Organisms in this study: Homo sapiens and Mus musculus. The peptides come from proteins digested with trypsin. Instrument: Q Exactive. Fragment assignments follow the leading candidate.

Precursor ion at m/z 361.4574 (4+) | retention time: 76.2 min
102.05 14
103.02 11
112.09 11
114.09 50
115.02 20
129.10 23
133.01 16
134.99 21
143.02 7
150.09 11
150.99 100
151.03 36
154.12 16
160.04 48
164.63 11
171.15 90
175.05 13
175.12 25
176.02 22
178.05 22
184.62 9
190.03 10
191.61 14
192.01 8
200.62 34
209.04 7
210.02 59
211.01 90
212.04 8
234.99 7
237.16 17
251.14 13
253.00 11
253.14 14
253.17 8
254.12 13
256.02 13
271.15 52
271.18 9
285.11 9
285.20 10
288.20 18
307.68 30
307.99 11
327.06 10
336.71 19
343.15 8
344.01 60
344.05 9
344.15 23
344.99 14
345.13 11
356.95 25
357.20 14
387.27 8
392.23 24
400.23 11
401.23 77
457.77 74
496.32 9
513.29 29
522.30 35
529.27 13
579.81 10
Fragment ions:
immonium E 102.05
immonium R-17 112.09
y1 175.12
b3-18(2+) 191.61
b3(2+) 200.62
y2-17 271.18
b2 285.20
y2 288.20
y5(2+) 336.71
precursor-18(4+) 356.95
precursor-17(4+) 357.20
y3 387.27
y6-18(2+) 392.23
b3 400.23
y6(2+) 401.23
y7(2+) 457.77
y8-18(2+) 513.29
y8(2+) 522.30
b4 529.27
y9(2+) 579.81
Matches:
- RKDEIEREVLR (99%)
Formula: C60H107N21O20; Theoretical neutral mass: 1441.8001 Da; Error: +0.3 ppm; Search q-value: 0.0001; Precursor neutral mass: 1441.800 Da